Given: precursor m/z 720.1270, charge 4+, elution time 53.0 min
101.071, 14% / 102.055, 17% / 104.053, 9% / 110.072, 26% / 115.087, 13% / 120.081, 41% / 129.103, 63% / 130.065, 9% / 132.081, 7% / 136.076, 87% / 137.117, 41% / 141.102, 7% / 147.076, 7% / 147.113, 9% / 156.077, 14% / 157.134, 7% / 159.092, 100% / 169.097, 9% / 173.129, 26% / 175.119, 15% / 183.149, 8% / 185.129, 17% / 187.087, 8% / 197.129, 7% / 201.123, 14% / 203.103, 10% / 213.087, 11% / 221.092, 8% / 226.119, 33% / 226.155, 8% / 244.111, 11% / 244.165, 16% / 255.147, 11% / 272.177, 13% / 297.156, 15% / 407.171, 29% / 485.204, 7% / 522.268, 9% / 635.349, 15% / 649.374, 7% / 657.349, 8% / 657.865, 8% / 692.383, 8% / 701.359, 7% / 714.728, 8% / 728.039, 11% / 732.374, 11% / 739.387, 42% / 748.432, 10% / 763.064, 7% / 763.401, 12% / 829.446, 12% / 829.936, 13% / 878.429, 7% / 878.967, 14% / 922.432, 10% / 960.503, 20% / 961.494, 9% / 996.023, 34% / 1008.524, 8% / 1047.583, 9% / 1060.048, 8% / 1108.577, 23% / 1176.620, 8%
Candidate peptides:
1. YGWLAAPQAYVSEKHEGNKIIAFER: 99%
Mods: none; Elemental formula: C133H197N35O37; Monoisotopic mass: 2876.4610 Da; Error: +6.2 ppm; Taxon: Homo sapiens; Observed mass: 2876.479 Da; Residues whose order the peaks leave open: Y1-G2, L4-A5, S12-K14, H15-E16, G17-K19, F23-E24
Labelled peaks: 101.071 [imm. Q], 102.055 [imm. E], 110.072 [imm. H], 120.081 [imm. F], 136.076 [imm. Y], 141.102 [internal AP-CO], 157.134 [internal LA-CO], 159.092 [imm. W], 169.097 [internal AP], 175.119 [y1+], 185.129 [internal LA], 221.092 [b2+], 226.119 [y3++], 297.156 [internal APQ], 407.171 [b3+], 522.268 [y4+], 635.349 [y5+], 657.349 [y11++], 739.387 [y19+++], 748.432 [y6+], 763.064 [y20+++], 763.401 [y20+++ isotope], 829.446 [y14++], 878.967 [y15++], 960.503 [y16++], 996.023 [y17++], 1047.583 [y9+], 1060.048 [y18++], 1108.577 [y19++]

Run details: The sample under study is from Homo sapiens. Conditions of this sample: material: cell lysate; method: SILAC, Q Exactive; silac pair: MCF-10A vs MCF-7. enzyme=trypsin. Method used for fragmentation: HCD.